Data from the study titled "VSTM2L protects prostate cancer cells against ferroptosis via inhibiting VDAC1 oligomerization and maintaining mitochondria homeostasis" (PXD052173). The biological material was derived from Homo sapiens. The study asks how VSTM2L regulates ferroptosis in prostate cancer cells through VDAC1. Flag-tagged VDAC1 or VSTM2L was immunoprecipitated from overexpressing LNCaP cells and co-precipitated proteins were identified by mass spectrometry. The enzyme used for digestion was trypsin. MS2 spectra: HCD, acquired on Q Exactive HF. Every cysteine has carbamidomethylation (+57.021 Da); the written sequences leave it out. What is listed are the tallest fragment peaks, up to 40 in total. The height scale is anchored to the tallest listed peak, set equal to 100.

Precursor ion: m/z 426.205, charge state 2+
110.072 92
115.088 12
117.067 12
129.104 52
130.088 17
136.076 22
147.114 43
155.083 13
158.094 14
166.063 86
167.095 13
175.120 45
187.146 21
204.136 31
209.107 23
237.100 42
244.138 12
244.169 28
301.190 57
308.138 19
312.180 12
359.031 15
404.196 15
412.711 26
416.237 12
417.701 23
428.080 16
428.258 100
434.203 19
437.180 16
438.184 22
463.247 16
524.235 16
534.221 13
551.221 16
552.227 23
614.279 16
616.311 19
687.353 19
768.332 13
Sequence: (+27.99)-HAAENPGK (85%) / other (15%)
Molecular formula: C35H54N12O13
Calculated monoisotopic mass: 850.3933 Da
Organism: Homo sapiens
Observed mass: 850.395 Da
Peak annotations: 110.072 imm. H, 129.104 y1-H2O, 130.088 y1-NH3, 147.114 y1, 155.083 internal-PG, 166.063 b1, 204.136 y2, 209.107 a2, 237.100 b2, 301.190 y3, 308.138 b3, 417.701 parent-NH3^2, 437.180 b4, 551.221 b5